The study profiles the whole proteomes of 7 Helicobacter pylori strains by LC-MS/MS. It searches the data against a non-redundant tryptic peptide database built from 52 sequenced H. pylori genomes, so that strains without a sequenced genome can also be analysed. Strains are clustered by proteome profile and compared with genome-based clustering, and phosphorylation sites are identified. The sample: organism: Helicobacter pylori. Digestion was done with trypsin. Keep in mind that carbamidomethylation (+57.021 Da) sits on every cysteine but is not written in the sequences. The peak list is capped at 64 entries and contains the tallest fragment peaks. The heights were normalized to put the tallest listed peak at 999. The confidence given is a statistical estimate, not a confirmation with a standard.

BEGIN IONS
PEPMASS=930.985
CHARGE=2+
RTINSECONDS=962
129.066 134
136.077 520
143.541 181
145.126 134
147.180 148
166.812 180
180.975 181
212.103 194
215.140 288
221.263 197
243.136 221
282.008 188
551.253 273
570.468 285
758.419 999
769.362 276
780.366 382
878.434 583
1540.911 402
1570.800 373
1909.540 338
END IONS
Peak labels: -
Match: none found
Precursor neutral mass: 1859.955 Da